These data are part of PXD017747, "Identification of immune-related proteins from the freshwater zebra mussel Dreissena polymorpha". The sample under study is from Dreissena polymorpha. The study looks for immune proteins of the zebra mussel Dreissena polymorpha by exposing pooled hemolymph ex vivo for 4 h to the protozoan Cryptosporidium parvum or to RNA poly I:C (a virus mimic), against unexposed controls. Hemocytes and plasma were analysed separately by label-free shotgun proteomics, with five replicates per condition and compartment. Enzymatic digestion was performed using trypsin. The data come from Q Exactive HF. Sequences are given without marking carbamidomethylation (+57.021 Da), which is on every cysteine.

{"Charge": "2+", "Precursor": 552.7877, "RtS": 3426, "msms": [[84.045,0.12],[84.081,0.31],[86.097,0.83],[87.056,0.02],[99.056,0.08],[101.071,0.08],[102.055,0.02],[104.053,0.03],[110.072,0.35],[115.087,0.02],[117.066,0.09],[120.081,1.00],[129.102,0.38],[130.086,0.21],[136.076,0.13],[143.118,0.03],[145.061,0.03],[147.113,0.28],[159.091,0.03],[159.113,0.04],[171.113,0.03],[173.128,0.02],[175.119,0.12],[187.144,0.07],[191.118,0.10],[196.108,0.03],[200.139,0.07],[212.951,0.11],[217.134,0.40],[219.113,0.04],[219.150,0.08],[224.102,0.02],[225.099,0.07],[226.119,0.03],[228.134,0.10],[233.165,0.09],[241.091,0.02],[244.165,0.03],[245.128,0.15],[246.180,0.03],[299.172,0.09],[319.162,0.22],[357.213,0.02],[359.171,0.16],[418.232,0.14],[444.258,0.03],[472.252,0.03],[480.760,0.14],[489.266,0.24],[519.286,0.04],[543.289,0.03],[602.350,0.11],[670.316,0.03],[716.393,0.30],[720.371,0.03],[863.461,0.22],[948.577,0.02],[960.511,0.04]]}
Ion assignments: 147.113 (y1+ +K) | 319.162 (y3+ +GD) | 418.232 (y4+ +V) | 489.266 (y5+ +A) | 602.350 (y6+ +I) | 716.393 (y7+ +N) | 863.461 (y8+ +F) | 960.511 (y9+ +P) | 480.760 (y9++) | 145.061 (b2+ +GS) | 129.102 (y1-H2O+) | 130.086 (y1-NH3+) | 472.252 (y9-NH3++) | 224.102 (b3-H2O+) | 670.316 (b7-NH3+) | 117.066 (a2+) | 143.118 (internal AV-CO) | 171.113 (internal AV) | 200.139 (internal NI-CO) | 217.134 (internal PF-CO) | 228.134 (internal NI) | 245.128 (internal PF) | 299.172 (internal NIA) | 359.171 (internal PFN) | 543.289 (internal PFNIA) | 84.081 (immonium K-NH3) | 86.097 (immonium L/I) | 87.056 (immonium N) | 120.081 (immonium F)
Call: GSPFNIAVGDK (near certain)
Chemical formula: C49H77N13O16
Calculated monoisotopic mass: 1103.5611 Da
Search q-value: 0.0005
Neutral mass: 1103.561 Da